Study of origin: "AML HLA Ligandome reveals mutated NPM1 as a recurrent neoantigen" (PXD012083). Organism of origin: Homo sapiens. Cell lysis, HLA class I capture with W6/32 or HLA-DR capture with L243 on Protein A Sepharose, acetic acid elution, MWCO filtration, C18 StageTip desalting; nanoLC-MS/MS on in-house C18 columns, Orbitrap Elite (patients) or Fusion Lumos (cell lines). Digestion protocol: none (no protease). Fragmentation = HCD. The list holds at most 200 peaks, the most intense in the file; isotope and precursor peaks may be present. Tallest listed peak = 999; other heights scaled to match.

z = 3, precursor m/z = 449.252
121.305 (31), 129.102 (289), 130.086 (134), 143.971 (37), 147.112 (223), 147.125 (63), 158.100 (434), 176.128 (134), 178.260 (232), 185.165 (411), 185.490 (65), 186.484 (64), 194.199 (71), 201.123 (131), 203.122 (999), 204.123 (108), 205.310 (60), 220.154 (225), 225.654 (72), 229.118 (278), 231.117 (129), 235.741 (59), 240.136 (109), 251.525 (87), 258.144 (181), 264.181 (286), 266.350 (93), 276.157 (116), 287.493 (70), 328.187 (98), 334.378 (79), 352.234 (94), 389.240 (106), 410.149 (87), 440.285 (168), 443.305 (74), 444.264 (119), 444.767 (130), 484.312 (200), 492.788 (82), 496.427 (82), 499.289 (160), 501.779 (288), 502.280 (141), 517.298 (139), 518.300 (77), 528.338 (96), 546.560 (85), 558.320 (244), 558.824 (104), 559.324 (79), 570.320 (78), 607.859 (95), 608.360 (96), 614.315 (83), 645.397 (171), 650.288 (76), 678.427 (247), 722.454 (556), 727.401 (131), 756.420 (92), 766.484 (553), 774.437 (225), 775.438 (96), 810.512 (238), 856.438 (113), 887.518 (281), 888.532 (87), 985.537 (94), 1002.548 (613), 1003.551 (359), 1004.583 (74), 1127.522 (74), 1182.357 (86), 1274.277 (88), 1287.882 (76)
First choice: MVIDLEKQIEK
Confidence in the match: confident, 99%
Modified residues: none | Matched intensity: 47% | Cleavages seen: 10 of 10 | From protein: Pre-mRNA-splicing factor SYF2 (SYF2, O95926) | Location: 182-192 | Measured neutral mass: 1344.734 Da | Residues whose order the peaks leave open: none
Matched peaks: 203.122 = a2, 1002.548 = y8, 1003.551 = y8 isotope, 129.102 = y1-H2O, 501.779 = y8^2, 887.518 = y7, 558.320 = y9^2, 774.437 = y6, 147.112 = y1, 258.144 = y2-H2O, 645.397 = y5, 499.289 = y4-H2O, 502.280 = y8^2 isotope, 517.298 = y4, 130.086 = y1-NH3, 444.767 = y7^2 isotope, 231.117 = b2, 444.264 = y7^2, 276.157 = y2, 204.123 = a2 isotope, 389.240 = y3, 558.824 = y9^2 isotope, 328.187 = internal VID, 775.438 = y6 isotope, 608.360 = y10^2 isotope, 607.859 = y10^2, 756.420 = y6-H2O, 559.324 = y9^2 2nd isotope, 518.300 = y4 isotope